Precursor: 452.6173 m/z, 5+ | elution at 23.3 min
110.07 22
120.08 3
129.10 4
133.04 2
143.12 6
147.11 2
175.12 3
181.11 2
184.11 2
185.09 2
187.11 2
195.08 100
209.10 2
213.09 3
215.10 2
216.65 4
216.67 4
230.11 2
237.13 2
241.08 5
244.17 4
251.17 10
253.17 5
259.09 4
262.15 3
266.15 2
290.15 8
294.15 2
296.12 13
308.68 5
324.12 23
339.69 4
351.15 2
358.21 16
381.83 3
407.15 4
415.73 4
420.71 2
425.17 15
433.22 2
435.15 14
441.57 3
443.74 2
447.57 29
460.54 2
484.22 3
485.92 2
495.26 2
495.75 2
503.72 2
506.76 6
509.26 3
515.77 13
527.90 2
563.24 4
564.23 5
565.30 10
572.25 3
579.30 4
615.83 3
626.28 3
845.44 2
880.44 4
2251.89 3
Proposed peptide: LRH(cam)DVMAHVHTFGHC(cam)C(cam)PK - weak, 50%; alternatively LRHD(cam)VMAHVHTFGHC(cam)C(cam)PK - very weak, 20%
The peaks do not settle the modification site.
Neutral mass: 2258.050 Da
Assigned peaks for the first candidate: 110.07 immonium H, 120.08 immonium F, 129.10 y1-H2O, 133.04 immonium C(cam), 147.11 y1, 244.17 y2, 253.17 b2-NH3, 290.15 b4++, 339.69 b5++, 351.15 y5++, 381.83 y9+++, 460.54 y11+++, 484.22 y12+++, 503.72 y8++, 509.26 b8++, 527.90 y13+++, 563.24 y9-H2O++, 564.23 y4, 572.25 y9++, 579.30 b4, 880.44 b7

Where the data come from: Sample from Homo sapiens. Proteins were digested with trypsin. For these measurements the instrument was Q Exactive and fragmentation was done by HCD.